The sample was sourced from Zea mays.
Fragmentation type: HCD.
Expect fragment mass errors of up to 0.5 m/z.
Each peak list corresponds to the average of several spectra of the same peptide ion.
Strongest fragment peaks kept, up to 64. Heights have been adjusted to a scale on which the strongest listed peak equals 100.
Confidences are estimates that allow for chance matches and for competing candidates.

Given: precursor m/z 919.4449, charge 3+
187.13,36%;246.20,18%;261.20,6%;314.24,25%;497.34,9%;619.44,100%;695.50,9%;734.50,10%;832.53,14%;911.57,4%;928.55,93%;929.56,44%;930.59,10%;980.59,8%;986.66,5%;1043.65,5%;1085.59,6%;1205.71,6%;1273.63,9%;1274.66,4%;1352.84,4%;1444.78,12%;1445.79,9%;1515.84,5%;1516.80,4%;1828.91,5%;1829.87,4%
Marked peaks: y2 = 246.20, y5 = 619.44, y6 = 734.50, y8 = 928.55, y9 = 1043.65, y11 = 1273.63, b3 = 314.24, b9 = 980.59, b17 = 1828.91, y8-NH3 = 911.57, y13-H2O = 1515.84, b12-H2O = 1205.71, b13-H2O = 1352.84, a2 = 187.13, y8 isotope = 929.56, y11 isotope = 1274.66, y13-H2O isotope = 1516.80, b17 isotope = 1829.87
Match: DVVAPYVHVVGSFLDDDPPDPFEAR
Probability correct: 0.90
Modified residues: none; Cleavages seen: 8 of 24; Residues whose order the peaks leave open: D1-V3, A4-V9, V10-L14, P21-E23, A24-R25